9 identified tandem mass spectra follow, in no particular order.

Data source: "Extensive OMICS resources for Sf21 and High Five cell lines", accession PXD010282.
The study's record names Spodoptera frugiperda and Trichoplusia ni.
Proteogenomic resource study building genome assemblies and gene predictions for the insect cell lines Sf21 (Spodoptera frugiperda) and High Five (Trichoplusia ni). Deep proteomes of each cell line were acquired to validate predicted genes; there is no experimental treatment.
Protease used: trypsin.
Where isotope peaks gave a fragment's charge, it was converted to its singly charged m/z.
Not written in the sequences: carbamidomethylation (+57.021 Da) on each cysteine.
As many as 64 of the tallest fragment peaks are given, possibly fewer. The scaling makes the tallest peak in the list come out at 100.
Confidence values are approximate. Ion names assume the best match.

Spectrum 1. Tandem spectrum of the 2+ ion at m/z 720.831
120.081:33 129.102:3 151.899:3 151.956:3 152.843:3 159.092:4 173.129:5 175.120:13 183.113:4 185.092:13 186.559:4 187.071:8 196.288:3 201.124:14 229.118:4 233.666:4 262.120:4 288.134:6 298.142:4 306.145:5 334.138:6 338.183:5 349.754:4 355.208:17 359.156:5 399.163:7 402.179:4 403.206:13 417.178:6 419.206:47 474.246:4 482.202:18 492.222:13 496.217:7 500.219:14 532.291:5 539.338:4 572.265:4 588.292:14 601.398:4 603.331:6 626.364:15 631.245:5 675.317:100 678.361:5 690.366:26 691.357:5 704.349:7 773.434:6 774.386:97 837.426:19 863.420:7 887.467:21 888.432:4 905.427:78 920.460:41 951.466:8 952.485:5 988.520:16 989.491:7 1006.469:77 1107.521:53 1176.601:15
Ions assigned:
ion	m/z
y1	175.120
y4	403.206
y5	474.246
y6	588.292
y7	675.317
y8	774.386
y9	905.427
y10	1006.469
y11	1107.521
b2	187.071
b3	334.138
b4-H2O	417.178
a3	306.145
imm F	120.081
Suggested sequence: EGFTTMVSNAGGNR - high, 99%

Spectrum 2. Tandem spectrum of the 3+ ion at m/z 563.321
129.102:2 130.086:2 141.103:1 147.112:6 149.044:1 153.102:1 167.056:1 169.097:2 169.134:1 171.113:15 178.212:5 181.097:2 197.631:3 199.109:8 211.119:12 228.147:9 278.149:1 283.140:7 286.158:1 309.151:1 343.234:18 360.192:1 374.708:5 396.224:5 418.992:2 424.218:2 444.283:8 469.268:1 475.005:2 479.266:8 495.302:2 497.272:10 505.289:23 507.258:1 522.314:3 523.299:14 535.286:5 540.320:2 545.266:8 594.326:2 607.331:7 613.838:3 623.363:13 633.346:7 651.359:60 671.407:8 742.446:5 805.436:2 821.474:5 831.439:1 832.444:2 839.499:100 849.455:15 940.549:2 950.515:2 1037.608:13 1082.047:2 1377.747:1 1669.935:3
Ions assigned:
ion	m/z
y1	147.112
y3	343.234
y4	444.283
y6	671.407
y7	742.446
y8	839.499
y9	940.549
y10	1037.608
b2	228.147
b5	523.299
b6	651.359
b7++	374.708
b8	849.455
y1-H2O	129.102
y1-NH3	130.086
b2-NH3	211.119
b5-H2O	505.289
b6-H2O	633.346
b8-H2O	831.439
b8-NH3	832.444
b12-H2O++	613.838
a5	495.302
a6	623.363
internal PA-CO	141.103
internal PA	169.097
internal PT-CO	171.113
internal PT-H2O	181.097
internal PT	199.109
internal PAN	283.140
internal PANI	396.224
internal PPTQ	424.218
internal PANIT	497.272
internal PTPANI	594.326
Suggested sequence: ARPPTQPTPANITPVK - high, 99%

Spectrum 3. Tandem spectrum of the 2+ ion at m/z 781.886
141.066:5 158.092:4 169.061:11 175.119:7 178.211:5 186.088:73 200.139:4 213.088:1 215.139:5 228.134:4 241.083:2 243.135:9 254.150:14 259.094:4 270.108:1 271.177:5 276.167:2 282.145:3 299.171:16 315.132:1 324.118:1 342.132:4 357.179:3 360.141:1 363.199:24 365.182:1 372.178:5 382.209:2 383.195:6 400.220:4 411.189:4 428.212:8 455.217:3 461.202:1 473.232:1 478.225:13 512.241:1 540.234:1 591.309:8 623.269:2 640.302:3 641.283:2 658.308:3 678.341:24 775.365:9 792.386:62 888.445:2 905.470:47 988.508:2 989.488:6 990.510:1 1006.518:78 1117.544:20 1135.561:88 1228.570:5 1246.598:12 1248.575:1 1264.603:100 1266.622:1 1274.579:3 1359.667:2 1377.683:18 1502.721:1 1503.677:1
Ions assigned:
ion	m/z
y1	175.119
y2	276.167
y3	363.199
y4	478.225
y5	591.309
y6	678.341
y7	792.386
y8	905.470
y9	1006.518
y10	1135.561
y11	1264.603
y12	1377.683
b2	186.088
b3	299.171
b4	428.212
b6	658.308
y4-NH3	461.202
y7-NH3	775.365
y8-NH3	888.445
y9-H2O	988.508
y9-NH3	989.488
y10-H2O	1117.544
y11-H2O	1246.598
y12-H2O	1359.667
b2-NH3	169.061
b3-NH3	282.145
b4-NH3	411.189
b5-NH3	540.234
b6-NH3	641.283
a2	158.092
a3	271.177
a4	400.220
internal NI-CO	200.139
internal TL	215.139
internal NI	228.134
internal EE-H2O	241.083
internal IE	243.135
internal EE	259.094
internal EET-H2O	342.132
internal NIE	357.179
internal EET	360.141
internal IEE	372.178
Suggested sequence: ANIEETLNSLDSTR - high, 99%

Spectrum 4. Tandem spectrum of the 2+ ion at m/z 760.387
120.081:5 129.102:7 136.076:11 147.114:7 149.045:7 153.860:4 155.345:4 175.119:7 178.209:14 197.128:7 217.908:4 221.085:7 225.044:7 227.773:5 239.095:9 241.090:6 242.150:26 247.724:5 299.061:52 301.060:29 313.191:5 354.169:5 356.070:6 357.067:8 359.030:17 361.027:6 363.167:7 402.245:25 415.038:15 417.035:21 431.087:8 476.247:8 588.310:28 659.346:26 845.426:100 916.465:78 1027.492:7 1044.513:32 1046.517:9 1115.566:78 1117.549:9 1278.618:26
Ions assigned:
ion	m/z
y1	175.119
y4	402.245
y6	588.310
y7	659.346
y8	845.426
y9	916.465
y10	1044.513
y11	1115.566
y12	1278.618
b3	242.150
b5	476.247
y10-NH3	1027.492
internal YAQ	363.167
imm Y	136.076
Suggested sequence: GALYAQAWAGEGVAR - high, 99%

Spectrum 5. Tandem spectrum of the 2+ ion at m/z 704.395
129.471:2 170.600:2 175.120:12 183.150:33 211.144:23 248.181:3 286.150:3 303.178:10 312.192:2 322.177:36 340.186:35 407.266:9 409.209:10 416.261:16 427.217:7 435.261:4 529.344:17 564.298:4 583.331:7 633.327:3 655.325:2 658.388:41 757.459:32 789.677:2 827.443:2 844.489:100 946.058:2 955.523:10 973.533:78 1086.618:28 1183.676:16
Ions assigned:
ion	m/z
y1	175.120
y2	303.178
y3	416.261
y4	529.344
y5	658.388
y6	757.459
y7	844.489
y8	973.533
y9	1086.618
y10	1183.676
b3	322.177
b4	435.261
b5	564.298
y2-NH3	286.150
y8-H2O	955.523
y10-H2O++	583.331
b6-H2O	633.327
a4	407.266
internal LP-CO	183.150
internal LP	211.144
internal PLE	340.186
internal PLES	427.217
Suggested sequence: [Gln->pyro-Glu]-QLPLESVEILQR - high, 99%

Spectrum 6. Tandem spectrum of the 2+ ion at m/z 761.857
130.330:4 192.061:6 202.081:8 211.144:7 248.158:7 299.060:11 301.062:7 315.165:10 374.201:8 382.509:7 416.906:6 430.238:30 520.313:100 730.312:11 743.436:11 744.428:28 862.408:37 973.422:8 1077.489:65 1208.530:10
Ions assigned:
ion	m/z
y2	248.158
y8	862.408
y10	1077.489
y11	1208.530
b3	315.165
y9-NH3	973.422
Suggested sequence: LSNMSQGEAEDLTK - fairly high, 90%

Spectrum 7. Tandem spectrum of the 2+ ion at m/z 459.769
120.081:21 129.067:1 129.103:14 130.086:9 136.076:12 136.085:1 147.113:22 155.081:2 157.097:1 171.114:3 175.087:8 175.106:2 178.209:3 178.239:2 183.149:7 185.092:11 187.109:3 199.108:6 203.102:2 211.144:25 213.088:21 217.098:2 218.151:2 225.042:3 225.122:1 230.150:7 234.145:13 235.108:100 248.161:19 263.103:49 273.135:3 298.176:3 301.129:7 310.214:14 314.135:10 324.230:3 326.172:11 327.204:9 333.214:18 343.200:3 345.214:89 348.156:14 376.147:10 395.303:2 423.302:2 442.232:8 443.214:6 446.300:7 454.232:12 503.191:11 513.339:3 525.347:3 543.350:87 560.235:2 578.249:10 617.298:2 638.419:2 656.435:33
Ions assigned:
ion	m/z
y1	147.113
y2	234.145
y3	333.214
y4	446.300
y5	543.350
y6	656.435
b2	263.103
y1-H2O	129.103
y1-NH3	130.086
y6-H2O	638.419
a2	235.108
internal LP-CO	183.149
internal VS	187.109
internal LP	211.144
internal PLV	310.214
internal LPL	324.230
imm F	120.081
Suggested sequence: DFLPLVSK - high, 99%

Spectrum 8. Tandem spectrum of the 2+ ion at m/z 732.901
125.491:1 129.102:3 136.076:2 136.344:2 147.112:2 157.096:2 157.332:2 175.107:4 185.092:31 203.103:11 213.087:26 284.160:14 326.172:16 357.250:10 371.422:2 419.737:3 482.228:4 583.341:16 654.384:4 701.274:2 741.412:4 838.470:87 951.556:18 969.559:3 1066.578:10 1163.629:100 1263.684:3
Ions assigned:
ion	m/z
y1	147.112
y3	357.250
y5	583.341
y6	654.384
y7	741.412
y8	838.470
y8++	419.737
y9	951.556
y10	1066.578
y11	1163.629
b2	203.103
y1-H2O	129.102
b2-H2O	185.092
b3-H2O	284.160
a2	175.107
internal PD	213.087
internal PDL	326.172
internal PSAPE	482.228
Suggested sequence: TTVPDLPSAPEPLK - high, 99%

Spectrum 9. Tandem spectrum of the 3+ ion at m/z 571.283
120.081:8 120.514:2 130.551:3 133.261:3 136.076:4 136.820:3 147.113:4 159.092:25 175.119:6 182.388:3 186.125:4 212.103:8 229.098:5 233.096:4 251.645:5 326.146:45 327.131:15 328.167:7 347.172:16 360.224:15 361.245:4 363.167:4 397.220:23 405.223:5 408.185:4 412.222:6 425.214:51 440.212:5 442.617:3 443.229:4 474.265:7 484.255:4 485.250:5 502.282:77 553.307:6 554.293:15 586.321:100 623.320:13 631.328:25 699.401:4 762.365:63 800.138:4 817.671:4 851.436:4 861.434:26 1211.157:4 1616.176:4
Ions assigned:
ion	m/z
y1	175.119
y4	502.282
y4++	251.645
y5	631.328
y6	762.365
y7	861.434
b3	347.172
b5	623.320
y4-NH3	485.250
internal PMV	328.167
internal AQY	363.167
imm F	120.081
imm Y	136.076
Suggested sequence: FAQYLPMVMEPVMR - high, 99%